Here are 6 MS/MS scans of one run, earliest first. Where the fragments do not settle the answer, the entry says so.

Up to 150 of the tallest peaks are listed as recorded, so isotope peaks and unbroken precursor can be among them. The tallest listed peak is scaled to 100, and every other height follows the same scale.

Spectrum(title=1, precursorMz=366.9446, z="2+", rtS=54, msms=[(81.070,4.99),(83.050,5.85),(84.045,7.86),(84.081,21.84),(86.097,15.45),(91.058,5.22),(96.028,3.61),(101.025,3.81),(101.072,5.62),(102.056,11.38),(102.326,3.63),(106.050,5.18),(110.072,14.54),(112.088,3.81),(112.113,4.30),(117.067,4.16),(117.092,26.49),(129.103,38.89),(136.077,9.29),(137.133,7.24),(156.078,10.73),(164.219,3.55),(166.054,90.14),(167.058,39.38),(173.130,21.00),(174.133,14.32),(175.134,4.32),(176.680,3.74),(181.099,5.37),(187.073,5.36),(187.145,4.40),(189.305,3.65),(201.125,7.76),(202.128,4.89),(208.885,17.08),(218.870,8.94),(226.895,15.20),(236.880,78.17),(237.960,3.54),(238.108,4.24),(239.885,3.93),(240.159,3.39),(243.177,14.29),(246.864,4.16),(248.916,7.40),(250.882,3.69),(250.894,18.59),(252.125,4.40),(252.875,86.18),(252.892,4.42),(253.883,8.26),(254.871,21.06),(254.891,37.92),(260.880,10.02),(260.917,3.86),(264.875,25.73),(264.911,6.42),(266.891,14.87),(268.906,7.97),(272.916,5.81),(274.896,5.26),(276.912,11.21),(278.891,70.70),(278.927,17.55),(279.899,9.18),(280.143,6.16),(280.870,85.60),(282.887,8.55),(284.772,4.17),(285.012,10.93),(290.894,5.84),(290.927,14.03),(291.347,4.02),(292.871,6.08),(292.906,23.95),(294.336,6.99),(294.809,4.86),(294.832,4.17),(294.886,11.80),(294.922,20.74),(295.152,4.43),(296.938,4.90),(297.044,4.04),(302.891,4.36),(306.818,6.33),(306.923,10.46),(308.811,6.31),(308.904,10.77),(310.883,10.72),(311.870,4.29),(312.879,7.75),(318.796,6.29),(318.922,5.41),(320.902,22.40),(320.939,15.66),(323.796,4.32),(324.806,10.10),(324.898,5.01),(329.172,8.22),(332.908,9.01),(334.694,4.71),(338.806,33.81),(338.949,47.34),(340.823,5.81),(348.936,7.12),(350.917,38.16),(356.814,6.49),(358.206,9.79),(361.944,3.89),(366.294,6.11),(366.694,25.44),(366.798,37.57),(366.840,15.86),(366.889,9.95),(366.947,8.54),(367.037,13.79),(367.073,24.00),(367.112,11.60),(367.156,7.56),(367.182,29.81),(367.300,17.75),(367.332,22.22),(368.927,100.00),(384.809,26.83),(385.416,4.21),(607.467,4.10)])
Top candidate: unassigned

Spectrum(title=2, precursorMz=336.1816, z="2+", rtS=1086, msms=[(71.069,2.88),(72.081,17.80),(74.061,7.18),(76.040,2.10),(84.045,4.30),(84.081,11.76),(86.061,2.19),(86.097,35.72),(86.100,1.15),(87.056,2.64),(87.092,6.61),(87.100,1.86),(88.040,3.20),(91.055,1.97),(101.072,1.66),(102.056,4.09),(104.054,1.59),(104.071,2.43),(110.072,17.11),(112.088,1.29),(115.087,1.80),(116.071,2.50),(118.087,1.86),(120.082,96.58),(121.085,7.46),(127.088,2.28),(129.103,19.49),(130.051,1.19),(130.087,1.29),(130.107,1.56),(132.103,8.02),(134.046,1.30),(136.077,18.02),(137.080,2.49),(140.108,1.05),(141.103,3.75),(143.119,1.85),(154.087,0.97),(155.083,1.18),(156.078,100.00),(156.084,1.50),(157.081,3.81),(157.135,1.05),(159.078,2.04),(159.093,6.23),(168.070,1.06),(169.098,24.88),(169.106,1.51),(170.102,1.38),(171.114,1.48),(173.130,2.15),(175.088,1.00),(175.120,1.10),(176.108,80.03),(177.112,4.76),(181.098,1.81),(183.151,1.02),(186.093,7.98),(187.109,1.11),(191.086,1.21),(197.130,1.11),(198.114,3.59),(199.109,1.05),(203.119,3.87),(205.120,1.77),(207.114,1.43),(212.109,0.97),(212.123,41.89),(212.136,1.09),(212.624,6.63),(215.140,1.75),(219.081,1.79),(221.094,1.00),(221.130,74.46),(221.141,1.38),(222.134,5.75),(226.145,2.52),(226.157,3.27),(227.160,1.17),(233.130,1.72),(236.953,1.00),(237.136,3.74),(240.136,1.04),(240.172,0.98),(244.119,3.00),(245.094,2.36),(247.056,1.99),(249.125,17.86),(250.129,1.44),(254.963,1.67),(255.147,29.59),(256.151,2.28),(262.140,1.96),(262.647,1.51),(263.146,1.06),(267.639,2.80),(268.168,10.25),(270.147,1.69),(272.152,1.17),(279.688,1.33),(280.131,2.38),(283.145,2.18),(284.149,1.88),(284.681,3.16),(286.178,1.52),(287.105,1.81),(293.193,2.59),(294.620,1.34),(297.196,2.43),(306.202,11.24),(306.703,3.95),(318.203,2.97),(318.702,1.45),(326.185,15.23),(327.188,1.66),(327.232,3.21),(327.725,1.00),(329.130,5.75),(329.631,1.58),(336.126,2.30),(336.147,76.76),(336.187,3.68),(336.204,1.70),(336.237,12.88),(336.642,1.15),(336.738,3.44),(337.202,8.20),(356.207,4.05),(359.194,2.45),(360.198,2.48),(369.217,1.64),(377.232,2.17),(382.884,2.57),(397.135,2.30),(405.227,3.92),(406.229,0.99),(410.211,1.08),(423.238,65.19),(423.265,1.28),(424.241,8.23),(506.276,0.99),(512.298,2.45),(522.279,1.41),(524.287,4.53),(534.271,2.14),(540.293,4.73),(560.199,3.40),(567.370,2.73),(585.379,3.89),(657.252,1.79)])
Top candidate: none found

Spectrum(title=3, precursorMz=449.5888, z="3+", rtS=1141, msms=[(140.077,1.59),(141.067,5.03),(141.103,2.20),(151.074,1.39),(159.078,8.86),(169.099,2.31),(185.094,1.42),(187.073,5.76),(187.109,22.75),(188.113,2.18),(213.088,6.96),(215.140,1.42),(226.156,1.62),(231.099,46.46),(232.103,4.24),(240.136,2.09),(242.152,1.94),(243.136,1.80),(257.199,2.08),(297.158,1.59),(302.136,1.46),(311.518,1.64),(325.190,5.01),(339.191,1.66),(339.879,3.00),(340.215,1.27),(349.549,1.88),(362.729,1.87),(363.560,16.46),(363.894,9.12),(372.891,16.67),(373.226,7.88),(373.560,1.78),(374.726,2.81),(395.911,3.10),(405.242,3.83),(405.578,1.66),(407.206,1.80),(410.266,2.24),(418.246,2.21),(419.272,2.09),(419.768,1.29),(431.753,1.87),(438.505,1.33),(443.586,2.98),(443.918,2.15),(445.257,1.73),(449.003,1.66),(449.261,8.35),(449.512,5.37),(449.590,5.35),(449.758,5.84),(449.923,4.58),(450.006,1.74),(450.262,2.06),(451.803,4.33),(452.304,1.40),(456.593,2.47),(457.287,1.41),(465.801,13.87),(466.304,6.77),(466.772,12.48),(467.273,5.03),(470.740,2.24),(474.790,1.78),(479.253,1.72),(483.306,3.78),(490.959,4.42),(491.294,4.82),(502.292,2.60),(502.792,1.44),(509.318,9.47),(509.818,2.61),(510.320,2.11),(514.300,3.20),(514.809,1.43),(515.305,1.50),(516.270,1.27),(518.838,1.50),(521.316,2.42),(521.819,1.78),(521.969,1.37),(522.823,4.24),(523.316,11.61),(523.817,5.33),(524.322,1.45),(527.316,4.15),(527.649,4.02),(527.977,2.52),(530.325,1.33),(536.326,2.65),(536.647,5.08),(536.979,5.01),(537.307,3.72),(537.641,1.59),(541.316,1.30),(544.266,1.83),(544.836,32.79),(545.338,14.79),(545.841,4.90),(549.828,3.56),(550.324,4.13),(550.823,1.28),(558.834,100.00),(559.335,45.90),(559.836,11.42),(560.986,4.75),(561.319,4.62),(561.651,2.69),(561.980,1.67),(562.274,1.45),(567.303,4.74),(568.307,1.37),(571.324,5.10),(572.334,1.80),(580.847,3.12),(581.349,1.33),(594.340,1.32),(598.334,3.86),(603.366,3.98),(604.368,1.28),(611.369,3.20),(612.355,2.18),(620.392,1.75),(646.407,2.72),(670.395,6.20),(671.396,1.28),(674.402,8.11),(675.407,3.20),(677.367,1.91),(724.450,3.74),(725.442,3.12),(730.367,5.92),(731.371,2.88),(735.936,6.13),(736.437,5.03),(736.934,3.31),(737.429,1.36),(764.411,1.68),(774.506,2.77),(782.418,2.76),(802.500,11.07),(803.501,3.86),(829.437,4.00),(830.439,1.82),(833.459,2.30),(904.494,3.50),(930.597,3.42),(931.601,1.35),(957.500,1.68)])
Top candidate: GEKKAYVRLAPD
Confidence: 98%
PTMs: none
Cleavages seen: 8 of 11
Peak assignments:
- internal-AP-CO, 141.103
- a2, 159.078
- internal-AP, 169.099
- b2, 187.073
- y2-H2O, 213.088
- y2, 231.099
- y2 iso1, 232.103
- internal-KK, 257.199
- b3-H2O, 297.158
- y3, 302.136
- b6^2+, 339.191
- prec-H2O^3+, 443.586
- prec-H2O^3+ iso1, 443.918
- prec^3+, 449.590
- prec^3+ iso1, 449.923
- prec^3+ iso2, 450.262
- b8^2+, 466.772
- b8^2+ iso1, 467.273
- b5, 514.300
- b5 iso1, 515.305
- b9^2+, 523.316
- b9^2+ iso1, 523.817
- b9^2+ iso2, 524.322
- b10-H2O^2+, 549.828
- b10-NH3^2+, 550.324
- b10-NH3^2+ iso1, 550.823
- b10^2+, 558.834
- b10^2+ iso1, 559.335
- b10^2+ iso2, 559.836
- y5, 571.324
- y10-NH3^2+, 572.334
- y10^2+, 580.847
- y10^2+ iso1, 581.349
- y6, 670.395
- y6 iso1, 671.396
- b6, 677.367
- y7, 833.459
- y8, 904.494

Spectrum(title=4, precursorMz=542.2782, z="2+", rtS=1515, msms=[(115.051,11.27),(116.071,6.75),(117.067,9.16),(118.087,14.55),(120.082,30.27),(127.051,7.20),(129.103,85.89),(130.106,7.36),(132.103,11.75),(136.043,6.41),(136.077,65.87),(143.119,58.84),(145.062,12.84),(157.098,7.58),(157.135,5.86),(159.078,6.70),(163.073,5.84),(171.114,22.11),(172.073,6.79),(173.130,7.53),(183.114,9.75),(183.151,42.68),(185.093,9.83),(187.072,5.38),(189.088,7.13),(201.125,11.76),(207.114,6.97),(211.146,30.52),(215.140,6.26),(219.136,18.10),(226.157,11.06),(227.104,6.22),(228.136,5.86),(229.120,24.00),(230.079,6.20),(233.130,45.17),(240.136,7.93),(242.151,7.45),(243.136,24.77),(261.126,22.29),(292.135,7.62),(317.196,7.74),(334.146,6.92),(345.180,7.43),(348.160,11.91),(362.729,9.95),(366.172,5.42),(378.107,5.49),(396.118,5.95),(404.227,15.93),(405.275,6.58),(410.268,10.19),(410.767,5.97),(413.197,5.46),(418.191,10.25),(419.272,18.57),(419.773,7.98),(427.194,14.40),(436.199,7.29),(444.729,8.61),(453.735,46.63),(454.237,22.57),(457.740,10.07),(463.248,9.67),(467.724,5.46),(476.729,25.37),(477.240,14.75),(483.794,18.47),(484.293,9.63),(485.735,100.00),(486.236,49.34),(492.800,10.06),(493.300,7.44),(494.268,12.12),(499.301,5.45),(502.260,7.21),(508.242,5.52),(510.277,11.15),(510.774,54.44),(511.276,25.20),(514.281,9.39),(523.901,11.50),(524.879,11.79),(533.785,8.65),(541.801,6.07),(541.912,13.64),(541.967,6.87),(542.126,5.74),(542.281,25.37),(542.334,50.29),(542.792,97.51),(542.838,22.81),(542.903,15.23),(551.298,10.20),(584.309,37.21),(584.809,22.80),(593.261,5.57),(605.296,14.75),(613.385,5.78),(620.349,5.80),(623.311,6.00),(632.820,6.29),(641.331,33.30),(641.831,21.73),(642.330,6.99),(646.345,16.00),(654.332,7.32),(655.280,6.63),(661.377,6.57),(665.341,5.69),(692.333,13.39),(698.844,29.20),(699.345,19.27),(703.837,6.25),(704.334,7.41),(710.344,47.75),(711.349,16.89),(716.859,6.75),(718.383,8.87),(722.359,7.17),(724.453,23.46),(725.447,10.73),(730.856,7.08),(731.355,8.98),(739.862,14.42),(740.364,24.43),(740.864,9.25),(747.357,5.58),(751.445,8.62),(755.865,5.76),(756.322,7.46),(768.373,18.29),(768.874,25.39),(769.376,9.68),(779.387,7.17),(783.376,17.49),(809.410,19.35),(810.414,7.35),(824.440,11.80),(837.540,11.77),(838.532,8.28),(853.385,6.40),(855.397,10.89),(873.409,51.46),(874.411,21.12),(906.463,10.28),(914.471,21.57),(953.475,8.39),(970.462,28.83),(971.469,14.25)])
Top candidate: LPYSEKM(+15.99)TV
Confidence: 99%
PTMs: oxidation on M7
Cleavages seen: 8 of 8
Peak assignments:
- y1, 118.087
- immonium Y, 136.077
- a2, 183.151
- y2-H2O, 201.125
- b2, 211.146
- y2, 219.136
- internal-SEK, 345.180
- y3-H2O, 348.160
- y3, 366.172
- y8-CH4SO^2+, 453.735
- y8-CH4SO^2+ iso1, 454.237
- y8-H2O^2+, 476.729
- y4-NH3, 477.240
- y8^2+, 485.735
- y8^2+ iso1, 486.236
- y4, 494.268
- internal-YSEK, 508.242
- prec-CH4SO^2+, 510.277
- prec^2+, 542.281
- y5-H2O, 605.296
- y5, 623.311
- y6-CH4SO, 646.345
- y6-H2O, 692.333
- y6, 710.344
- y6 iso1, 711.349
- b6, 718.383
- y7-CH4SO, 809.410
- y7-CH4SO iso1, 810.414
- y7-H2O, 855.397
- y7, 873.409
- y7 iso1, 874.411
- y8-CH4SO, 906.463
- y8, 970.462
- y8 iso1, 971.469

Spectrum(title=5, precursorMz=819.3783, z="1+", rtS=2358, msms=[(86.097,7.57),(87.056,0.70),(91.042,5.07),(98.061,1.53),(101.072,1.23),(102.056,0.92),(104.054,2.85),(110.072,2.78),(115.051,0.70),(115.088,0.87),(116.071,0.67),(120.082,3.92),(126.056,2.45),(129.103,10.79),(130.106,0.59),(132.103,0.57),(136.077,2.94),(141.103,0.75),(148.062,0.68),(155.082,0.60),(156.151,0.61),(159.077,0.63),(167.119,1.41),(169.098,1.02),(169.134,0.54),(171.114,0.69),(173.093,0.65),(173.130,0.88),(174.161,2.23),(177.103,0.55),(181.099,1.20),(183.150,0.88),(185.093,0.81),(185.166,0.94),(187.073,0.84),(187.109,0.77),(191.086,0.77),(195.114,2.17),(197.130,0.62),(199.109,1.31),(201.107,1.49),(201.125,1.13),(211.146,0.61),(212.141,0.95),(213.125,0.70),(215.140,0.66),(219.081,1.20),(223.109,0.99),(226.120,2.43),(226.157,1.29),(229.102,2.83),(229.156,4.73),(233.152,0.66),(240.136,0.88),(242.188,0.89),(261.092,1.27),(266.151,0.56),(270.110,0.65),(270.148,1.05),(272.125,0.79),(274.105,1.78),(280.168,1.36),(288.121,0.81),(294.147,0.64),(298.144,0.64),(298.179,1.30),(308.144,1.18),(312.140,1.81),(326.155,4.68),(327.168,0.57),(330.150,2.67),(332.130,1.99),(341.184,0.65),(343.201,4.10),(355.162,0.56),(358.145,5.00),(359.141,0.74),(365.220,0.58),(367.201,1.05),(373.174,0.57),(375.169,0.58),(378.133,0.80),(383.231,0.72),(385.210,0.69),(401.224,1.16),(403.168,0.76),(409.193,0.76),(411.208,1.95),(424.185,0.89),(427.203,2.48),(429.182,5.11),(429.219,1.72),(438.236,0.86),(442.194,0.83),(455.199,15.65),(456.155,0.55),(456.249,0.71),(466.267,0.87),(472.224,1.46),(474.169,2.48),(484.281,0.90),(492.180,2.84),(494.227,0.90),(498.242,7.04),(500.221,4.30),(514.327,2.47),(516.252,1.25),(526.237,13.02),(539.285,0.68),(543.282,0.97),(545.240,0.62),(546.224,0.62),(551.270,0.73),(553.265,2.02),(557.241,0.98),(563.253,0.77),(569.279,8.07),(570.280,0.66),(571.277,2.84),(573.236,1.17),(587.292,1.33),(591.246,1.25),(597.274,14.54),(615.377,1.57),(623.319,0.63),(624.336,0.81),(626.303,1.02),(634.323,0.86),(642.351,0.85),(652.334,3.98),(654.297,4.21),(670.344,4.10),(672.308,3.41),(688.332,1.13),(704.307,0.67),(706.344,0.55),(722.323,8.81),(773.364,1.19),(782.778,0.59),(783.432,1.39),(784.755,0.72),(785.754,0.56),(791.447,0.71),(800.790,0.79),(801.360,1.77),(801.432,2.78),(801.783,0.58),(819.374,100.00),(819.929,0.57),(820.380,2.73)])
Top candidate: PPMEAAGF
Confidence: 95%
PTMs: none
Cleavages seen: 7 of 7
Peak assignments:
- immonium E, 102.056
- immonium M, 104.054
- immonium F, 120.082
- a2, 167.119
- b2, 195.114
- y2, 223.109
- internal-EAA, 272.125
- y3, 294.147
- b3, 326.155
- internal-MEA, 332.130
- internal-PME, 358.145
- internal-MEAA, 403.168
- a4, 427.203
- internal-PMEA, 429.182
- b4, 455.199
- y5, 494.227
- a5, 498.242
- internal-PMEAA, 500.221
- b5, 526.237
- internal-PMEAAG, 557.241
- a6, 569.279
- a6 iso1, 570.280
- b6, 597.274
- a7, 626.303
- b7, 654.297
- y7-H2O, 704.307
- y7, 722.323
- prec-H2O, 801.360
- prec, 819.374
- prec iso1, 820.380

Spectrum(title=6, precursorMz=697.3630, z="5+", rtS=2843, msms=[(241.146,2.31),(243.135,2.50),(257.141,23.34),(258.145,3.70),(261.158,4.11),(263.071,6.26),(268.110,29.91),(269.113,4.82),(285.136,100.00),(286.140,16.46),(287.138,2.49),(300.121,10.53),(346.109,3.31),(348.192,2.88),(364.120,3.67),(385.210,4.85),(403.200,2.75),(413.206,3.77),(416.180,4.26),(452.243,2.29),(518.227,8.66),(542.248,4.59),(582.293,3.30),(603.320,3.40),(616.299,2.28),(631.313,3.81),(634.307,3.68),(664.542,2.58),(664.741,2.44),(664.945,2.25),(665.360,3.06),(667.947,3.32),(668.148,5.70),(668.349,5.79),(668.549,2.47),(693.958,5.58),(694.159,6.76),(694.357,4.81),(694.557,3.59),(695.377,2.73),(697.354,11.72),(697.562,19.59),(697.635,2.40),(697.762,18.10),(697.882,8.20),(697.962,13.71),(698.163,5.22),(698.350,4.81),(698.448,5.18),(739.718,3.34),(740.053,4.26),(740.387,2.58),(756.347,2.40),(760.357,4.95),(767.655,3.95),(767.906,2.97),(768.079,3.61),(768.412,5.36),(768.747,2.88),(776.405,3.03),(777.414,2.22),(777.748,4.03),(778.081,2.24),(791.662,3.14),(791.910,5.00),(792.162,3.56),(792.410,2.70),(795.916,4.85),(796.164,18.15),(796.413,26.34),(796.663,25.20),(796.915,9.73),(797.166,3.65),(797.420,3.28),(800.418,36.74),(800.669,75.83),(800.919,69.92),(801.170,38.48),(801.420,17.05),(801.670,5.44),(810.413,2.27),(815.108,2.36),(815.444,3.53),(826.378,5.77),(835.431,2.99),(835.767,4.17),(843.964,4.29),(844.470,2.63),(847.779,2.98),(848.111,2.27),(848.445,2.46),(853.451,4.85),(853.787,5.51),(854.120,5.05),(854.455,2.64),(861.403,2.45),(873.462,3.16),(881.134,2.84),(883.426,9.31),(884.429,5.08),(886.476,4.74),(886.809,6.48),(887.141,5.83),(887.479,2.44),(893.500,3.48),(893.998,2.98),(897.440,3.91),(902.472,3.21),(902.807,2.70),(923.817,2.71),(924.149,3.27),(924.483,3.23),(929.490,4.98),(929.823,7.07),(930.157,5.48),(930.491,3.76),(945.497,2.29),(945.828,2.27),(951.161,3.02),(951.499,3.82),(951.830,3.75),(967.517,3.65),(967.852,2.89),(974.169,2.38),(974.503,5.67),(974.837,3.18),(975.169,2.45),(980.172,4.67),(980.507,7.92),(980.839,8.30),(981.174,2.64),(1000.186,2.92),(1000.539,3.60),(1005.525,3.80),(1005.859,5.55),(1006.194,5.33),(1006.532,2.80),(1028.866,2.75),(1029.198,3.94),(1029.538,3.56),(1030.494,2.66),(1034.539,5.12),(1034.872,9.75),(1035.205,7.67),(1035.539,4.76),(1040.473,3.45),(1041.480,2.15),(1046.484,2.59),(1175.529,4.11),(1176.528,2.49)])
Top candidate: no reliable match

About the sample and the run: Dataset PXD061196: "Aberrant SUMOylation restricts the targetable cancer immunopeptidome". The material is from Homo sapiens. The study asks how aberrant SUMOylation shapes the HLA class-I immunopeptidome of lymphoma and other cancer cells. A panel of lymphoma cell lines was profiled by HLA-I ligandomics, and selected lines were treated with the SUMOylation inhibitor subasumstat (TAK-981), IFN-gamma or both. This deposit holds a single HLA class-I ligand run from one untreated panel cell line. Conditions of this sample: strain: Karpas-1106P; material: cells (cell line); health: primary mediastinal large B-cell lymphoma; extract: HLA class-I bound peptides (W6/32 immunopurification). The analysis was done without digesting the sample with a protease. Instrument and fragmentation method: Q Exactive, HCD.